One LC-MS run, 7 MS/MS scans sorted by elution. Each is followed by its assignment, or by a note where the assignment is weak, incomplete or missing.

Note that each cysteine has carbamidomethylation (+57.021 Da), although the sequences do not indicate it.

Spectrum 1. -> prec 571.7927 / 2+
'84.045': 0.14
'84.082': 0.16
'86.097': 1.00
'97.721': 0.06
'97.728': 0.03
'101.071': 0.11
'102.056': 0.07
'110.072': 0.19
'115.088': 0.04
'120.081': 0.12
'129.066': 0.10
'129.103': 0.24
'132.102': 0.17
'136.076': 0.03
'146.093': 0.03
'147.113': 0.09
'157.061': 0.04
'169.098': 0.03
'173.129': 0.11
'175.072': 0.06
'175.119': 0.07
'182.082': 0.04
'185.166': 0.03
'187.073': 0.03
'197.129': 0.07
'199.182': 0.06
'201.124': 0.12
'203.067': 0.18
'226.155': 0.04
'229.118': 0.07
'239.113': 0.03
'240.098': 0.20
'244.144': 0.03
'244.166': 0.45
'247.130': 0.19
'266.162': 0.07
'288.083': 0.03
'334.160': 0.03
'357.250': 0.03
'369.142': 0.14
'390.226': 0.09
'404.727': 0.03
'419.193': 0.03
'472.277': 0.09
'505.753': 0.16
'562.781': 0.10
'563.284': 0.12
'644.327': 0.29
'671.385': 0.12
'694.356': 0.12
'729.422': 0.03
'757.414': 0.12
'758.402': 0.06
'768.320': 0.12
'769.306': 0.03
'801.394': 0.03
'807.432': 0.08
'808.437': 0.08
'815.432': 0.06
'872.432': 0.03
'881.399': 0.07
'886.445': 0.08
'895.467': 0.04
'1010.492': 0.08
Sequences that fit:
#1 QQEIGDDLPK - 99%
Formula: C48H79N13O19; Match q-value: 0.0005; From protein: phosphoenolpyruvate carboxykinase (GTP) (NEMVEDRAFT_v1g166171, A7S417); Neutral mass: 1141.571 Da
Labelled peaks: {"84.045": "immonium E-H2O", "84.082": "immonium K-NH3", "86.097": "immonium L/I", "101.071": "a1+", "102.056": "immonium E", "129.103": "y1-H2O+", "147.113": "y1+", "201.124": "internal DL-CO", "226.155": "y2-H2O+", "229.118": "internal DL", "239.113": "b2-H2O+", "240.098": "b2-NH3+", "244.166": "y2+", "288.083": "internal GDD", "357.250": "y3+", "369.142": "b3-NH3+", "472.277": "y4+", "562.781": "precursor-H2O++", "563.284": "precursor-H2O++ isotope", "644.327": "y6+", "757.414": "y7+", "768.320": "b7-H2O+", "769.306": "b7-NH3+", "881.399": "b8-H2O+", "886.445": "y8+"}

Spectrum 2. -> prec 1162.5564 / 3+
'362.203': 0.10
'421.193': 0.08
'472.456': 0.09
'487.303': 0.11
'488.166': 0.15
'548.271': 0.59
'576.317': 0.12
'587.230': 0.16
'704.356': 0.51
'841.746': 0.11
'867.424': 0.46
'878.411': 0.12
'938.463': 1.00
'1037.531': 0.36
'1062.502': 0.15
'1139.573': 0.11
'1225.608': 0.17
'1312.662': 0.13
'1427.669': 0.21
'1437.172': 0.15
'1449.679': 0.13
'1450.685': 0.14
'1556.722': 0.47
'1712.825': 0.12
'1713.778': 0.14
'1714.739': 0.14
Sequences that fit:
#1 GGEEDVPLEHVPVQASGAGVEDSSTVAYGVGEAGSK selected as M+1 - 80%
#2 GGEEDVPLEHVPVQ[Deamidated]ASGAGVEDSSTVAYGVGEAGSK - 10%
From protein: FERM adjacent domain-containing protein (NEMVEDRAFT_v1g171267, A7SJJ2); Neutral mass: 3484.647 Da (M+1 peak)
Labelled peaks, assuming the first: {"362.203": "y4+", "488.166": "b5+", "548.271": "y6+", "576.317": "internal PLEHV", "587.230": "b6+", "704.356": "y8+", "867.424": "y9+", "878.411": "b18-NH3++", "938.463": "y10+", "1037.531": "y11+", "1225.608": "y13+", "1312.662": "y14+", "1427.669": "y15+", "1556.722": "y16+", "1712.825": "y18+"}

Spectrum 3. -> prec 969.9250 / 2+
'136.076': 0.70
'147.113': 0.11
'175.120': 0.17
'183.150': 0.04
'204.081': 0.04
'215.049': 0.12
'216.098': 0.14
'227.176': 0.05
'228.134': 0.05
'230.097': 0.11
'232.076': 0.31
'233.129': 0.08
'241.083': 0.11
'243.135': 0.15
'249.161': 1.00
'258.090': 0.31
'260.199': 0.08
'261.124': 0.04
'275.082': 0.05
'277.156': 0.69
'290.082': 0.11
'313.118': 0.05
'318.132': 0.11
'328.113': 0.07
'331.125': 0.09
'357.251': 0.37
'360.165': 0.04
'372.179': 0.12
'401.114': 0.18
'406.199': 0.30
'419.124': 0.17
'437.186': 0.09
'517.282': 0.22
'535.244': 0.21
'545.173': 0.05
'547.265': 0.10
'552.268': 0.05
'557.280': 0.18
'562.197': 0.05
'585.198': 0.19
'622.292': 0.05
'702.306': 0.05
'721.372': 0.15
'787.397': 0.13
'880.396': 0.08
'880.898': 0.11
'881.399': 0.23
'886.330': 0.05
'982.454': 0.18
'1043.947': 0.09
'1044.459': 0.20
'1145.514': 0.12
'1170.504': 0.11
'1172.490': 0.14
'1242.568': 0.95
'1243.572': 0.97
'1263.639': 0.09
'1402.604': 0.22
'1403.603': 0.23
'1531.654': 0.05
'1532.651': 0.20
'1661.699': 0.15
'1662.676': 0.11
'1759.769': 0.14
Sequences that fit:
#1 YLEECPYTCGFCPLK selected as M+2 - 99%
Formula: C86H125N19O26S3; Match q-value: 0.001; From protein: ShKT domain-containing protein (NEMVEDRAFT_v1g198760, A7RLA1); Neutral mass: 1937.835 Da (M+2 peak)
Labelled peaks: {"136.076": "immonium Y", "147.113": "y1+", "230.097": "internal CP-CO", "233.129": "internal PY-CO", "243.135": "internal LE", "249.161": "a2+", "258.090": "internal CP", "260.199": "y2+", "261.124": "internal PY", "277.156": "b2+", "290.082": "internal EC", "357.251": "y3+", "372.179": "internal LEE", "401.114": "internal EEC-H2O", "406.199": "b3+", "419.124": "internal EEC", "517.282": "y4+", "535.244": "b4+", "721.372": "y6+", "881.399": "y7+", "982.454": "y8+", "1145.514": "y9+", "1242.568": "y10+", "1243.572": "y10+ isotope", "1402.604": "y11+", "1403.603": "y11+ isotope", "1531.654": "y12+", "1532.651": "y12+ isotope"}

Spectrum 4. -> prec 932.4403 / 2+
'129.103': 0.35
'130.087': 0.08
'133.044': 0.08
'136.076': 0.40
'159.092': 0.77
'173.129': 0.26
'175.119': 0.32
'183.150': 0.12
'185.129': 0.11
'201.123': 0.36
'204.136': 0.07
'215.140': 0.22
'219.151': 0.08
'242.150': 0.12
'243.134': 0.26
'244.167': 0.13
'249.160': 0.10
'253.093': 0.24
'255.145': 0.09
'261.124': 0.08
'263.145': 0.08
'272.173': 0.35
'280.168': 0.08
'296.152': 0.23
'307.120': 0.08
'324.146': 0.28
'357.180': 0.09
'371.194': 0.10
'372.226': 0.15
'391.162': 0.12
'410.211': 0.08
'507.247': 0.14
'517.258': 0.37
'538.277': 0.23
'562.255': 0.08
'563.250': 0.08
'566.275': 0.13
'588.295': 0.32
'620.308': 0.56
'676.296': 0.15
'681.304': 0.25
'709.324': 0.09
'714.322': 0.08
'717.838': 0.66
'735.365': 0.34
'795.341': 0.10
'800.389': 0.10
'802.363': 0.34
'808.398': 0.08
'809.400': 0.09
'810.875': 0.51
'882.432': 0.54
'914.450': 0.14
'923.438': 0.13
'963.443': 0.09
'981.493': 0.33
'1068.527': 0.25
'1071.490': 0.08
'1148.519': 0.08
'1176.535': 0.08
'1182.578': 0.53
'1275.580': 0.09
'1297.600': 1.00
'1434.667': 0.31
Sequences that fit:
#1 IEWHDNSVFFAGGMPR selected as M+1 - 99%
Formula: C85H119N23O23S; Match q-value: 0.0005; From protein: Lethal giant larvae homologue 2 domain-containing protein (NEMVEDRAFT_v1g85009, A7RKR7); Neutral mass: 1862.866 Da (M+1 peak)
Labelled peaks: {"159.092": "immonium W", "175.119": "y1+", "215.140": "a2+", "243.134": "b2+", "253.093": "internal HD", "255.145": "y2-NH3+", "272.173": "y2+", "296.152": "internal WH-CO", "324.146": "internal WH", "517.258": "y5+", "538.277": "a4+", "566.275": "b4+", "588.295": "y6+", "681.304": "b5+", "709.324": "y13-NH3++", "717.838": "y13++", "735.365": "y7+", "795.341": "b6+", "802.363": "y14-NH3++", "810.875": "y14++", "882.432": "y8+", "923.438": "precursor-NH3++", "963.443": "b8-H2O+", "981.493": "y9+", "1068.527": "y10+", "1182.578": "y11+", "1275.580": "b10+", "1297.600": "y12+", "1434.667": "y13+"}

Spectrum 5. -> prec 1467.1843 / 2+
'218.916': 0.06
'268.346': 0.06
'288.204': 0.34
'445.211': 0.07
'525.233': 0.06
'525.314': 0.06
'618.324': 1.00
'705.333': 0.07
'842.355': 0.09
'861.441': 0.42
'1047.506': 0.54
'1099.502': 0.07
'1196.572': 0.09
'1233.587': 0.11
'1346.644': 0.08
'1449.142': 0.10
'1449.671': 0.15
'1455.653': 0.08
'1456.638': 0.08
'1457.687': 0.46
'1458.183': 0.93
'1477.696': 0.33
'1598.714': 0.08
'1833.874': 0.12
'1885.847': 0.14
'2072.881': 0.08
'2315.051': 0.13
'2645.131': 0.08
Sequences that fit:
#1 ELGENPSDKEIQDMIADADKDGSGEIR selected as M+1 - 90%
Formula: C119H194N34O50S; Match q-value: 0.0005; From protein: EF-hand domain-containing protein (NEMVEDRAFT_v1g247005, A7SRU9); Neutral mass: 2932.354 Da (M+1 peak)
Labelled peaks: {"288.204": "y2+", "525.233": "b5-H2O+", "618.324": "y6+", "842.355": "b8+", "861.441": "y8+", "1047.506": "y10+", "1099.502": "b10+", "1233.587": "y12+", "1346.644": "y13+", "1455.653": "b13+", "1457.687": "precursor-H2O++", "1458.183": "precursor-NH3++", "1477.696": "y14+", "1833.874": "y17+", "1885.847": "b17+", "2315.051": "b21+", "2645.131": "b25+"}

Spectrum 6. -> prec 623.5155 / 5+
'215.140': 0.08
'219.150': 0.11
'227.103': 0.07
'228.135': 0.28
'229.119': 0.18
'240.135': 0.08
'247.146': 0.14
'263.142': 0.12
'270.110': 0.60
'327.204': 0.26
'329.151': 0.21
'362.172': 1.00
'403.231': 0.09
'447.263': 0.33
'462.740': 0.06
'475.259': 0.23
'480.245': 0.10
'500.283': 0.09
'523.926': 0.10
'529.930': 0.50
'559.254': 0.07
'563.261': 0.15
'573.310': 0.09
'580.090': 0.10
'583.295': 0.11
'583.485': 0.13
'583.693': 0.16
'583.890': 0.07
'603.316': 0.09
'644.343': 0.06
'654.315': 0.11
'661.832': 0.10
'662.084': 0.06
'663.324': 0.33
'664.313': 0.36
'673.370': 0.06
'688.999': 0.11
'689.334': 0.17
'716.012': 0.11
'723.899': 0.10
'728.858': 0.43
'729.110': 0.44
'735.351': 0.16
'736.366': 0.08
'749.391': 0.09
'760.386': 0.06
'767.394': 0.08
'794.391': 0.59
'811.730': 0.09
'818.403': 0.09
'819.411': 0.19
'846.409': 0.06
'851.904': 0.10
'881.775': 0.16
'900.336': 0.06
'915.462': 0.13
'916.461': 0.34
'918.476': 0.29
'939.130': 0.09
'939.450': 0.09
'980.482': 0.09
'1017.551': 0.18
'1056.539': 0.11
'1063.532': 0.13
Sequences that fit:
#1 VTPGDPLSSLWEKDPSFRDHLATCLDR selected as M+1 - 90%
Formula: C136H210N38O44S; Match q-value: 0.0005; From protein: Death domain-containing protein (NEMVEDRAFT_v1g237924, A7RFT1); Neutral mass: 3112.541 Da (M+1 peak)
Labelled peaks: {"270.110": "internal PGD", "403.231": "y3+", "480.245": "internal PGDPL", "529.930": "y13+++", "559.254": "internal WEKD", "563.261": "y4+", "664.313": "y5+", "716.012": "y17+++", "735.351": "y6+", "749.391": "b8-H2O+", "767.394": "b8+", "794.391": "y13++", "811.730": "y20+++", "846.409": "b16-H2O++", "851.904": "y14++", "881.775": "y22+++", "939.130": "y24+++", "980.482": "y16++"}

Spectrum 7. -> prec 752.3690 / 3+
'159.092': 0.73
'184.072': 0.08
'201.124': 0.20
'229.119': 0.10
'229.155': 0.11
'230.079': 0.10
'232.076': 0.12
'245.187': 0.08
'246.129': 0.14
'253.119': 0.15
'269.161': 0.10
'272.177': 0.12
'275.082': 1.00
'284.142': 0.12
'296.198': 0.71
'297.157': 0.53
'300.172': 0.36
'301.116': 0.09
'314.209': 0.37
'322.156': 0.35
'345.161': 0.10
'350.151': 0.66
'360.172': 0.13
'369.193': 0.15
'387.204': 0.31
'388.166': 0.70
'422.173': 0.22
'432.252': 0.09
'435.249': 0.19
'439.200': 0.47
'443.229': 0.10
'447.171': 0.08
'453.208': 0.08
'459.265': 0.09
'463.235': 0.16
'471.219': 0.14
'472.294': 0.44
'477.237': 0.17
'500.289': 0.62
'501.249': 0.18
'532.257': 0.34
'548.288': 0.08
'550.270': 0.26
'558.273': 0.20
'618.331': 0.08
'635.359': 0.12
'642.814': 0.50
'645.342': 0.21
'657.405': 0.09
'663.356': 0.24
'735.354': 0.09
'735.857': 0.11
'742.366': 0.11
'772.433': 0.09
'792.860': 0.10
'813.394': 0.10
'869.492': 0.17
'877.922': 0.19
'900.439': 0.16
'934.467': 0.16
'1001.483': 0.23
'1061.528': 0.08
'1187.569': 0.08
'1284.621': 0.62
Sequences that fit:
#1 [Carbamyl]-ACIIGLDGGAPWTSAGHACAVK - 90%
Formula: C96H151N29O30S2; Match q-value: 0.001; From protein: Profilin (NEMVEDRAFT_v1g246711, A7SQ65); Neutral mass: 2254.085 Da
Labelled peaks: {"159.092": "immonium W", "229.155": "y2-NH3+", "230.079": "internal DGG", "275.082": "b2+", "301.116": "internal DGGA", "360.172": "a3+", "388.166": "b3+", "501.249": "b4+", "548.288": "y5+", "558.273": "b5+", "642.814": "y12++", "735.354": "y15++", "735.857": "y15++ isotope", "742.366": "y7+", "792.860": "y16++", "877.922": "y18++", "934.467": "y19++", "1001.483": "y10+", "1187.569": "y11+", "1284.621": "y12+"}

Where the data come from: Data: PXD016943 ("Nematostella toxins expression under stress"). The biological material was derived from Nematostella vectensis. Three female polyps per tube frozen in liquid nitrogen, lysed in 8 M urea/400 mM ammonium bicarbonate, centrifuged, BCA assay; 10 µg protein analysed by LC-MS/MS on Q Exactive Plus, label-free quantification, technical triplicates. Sample details: material: whole polyps (3 females pooled); strain: North Carolina population; treatment: control (20 °C, normal conditions). Digestion of the proteins employed trypsin. Fragmentation mode: HCD.